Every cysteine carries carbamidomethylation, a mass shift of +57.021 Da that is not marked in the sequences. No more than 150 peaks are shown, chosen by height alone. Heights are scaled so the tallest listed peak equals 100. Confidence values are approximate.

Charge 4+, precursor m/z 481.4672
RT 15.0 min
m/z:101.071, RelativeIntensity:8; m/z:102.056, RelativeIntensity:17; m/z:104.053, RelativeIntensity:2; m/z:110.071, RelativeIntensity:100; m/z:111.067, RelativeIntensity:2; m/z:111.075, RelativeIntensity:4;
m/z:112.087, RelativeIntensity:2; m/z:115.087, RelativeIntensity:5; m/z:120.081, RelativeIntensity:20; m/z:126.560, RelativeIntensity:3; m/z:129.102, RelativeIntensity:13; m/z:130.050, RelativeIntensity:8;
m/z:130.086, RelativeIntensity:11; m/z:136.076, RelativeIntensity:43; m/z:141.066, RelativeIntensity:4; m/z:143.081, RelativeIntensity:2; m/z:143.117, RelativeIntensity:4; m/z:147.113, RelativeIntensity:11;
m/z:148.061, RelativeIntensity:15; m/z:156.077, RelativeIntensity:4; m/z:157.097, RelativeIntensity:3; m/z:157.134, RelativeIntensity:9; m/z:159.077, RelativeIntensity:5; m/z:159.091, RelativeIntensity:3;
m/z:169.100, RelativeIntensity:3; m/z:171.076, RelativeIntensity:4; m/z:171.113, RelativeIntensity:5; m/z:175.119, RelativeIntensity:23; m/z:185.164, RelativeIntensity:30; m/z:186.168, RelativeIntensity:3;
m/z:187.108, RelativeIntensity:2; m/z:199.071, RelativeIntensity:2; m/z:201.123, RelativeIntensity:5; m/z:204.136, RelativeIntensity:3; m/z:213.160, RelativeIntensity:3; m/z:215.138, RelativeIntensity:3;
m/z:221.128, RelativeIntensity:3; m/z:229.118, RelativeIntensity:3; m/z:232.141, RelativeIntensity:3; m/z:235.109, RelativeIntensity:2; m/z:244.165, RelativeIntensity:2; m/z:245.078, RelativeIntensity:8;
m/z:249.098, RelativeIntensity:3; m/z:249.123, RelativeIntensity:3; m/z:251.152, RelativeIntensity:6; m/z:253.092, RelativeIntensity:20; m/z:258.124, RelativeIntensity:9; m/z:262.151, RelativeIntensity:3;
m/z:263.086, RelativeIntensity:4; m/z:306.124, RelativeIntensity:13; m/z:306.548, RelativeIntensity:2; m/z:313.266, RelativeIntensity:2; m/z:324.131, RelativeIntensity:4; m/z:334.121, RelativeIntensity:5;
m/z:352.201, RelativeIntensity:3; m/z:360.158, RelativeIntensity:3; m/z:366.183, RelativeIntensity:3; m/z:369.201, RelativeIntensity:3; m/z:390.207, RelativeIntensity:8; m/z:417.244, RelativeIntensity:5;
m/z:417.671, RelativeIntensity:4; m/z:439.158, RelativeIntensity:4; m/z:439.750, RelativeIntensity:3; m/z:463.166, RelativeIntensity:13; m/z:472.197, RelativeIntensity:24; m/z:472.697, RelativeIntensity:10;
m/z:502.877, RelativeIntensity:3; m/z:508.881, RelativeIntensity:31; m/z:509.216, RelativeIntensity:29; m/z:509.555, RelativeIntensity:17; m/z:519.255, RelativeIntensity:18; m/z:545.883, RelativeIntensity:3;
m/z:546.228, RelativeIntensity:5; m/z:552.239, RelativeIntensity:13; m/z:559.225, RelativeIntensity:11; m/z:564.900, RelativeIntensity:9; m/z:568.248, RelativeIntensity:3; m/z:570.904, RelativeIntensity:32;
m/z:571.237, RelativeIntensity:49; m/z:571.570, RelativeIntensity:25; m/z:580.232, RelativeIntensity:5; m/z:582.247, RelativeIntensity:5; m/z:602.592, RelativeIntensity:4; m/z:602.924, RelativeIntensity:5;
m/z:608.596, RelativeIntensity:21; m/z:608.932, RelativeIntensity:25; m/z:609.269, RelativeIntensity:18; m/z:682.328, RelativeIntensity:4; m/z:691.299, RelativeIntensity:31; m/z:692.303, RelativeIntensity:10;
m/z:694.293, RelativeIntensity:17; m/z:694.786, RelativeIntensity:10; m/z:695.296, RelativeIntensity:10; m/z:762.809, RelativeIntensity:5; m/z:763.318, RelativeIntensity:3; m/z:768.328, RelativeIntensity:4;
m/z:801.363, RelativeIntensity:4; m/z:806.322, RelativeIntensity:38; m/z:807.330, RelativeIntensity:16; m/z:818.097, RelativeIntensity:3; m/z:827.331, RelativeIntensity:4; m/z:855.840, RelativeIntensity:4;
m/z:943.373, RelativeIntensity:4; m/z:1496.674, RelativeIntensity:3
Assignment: VLGEHDLSEHDGDEQSR
Est. probability: 99%
Mods: none
Theoretical neutral mass: 1921.8402 Da
Error: -0.3 ppm
Bonds covered: 13 of 16
Precursor neutral mass: 1921.840 Da
Order not shown by the fragments: D6-L7, S8-E9, G12-D13
Annotated peaks:
175.119 y1
262.151 y2
390.207 y3
519.255 y4
691.299 y6
806.322 y7
943.373 y8
472.197 y8++
580.232 y10++
694.293 y12++
762.809 y13++
508.881 y13+++
827.331 y14++
855.840 y15++
570.904 y15+++
608.596 y16+++
213.160 b2
571.237 y10-H2O++
185.164 a2
143.117 LG-CO internal
171.113 LG internal
201.123 LS internal
229.118 DL internal
245.078 DE internal
253.092 HD internal
324.131 GEH internal
439.158 GEHD internal
101.071 imm. Q
102.056 imm. E
110.071 imm. H
112.087 imm. R-NH3
111.075 imm. H isotope
186.168 a2 isotope
472.697 y8++ isotope
509.216 y13+++ isotope
509.555 y13+++ 2nd isotope
608.932 y16+++ isotope
609.269 y16+++ 2nd isotope
692.303 y6 isotope
807.330 y7 isotope

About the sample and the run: Organism: Homo sapiens. Sample conditions: method: Q Exactive, LC-MS/MS. Fragmentation: HCD.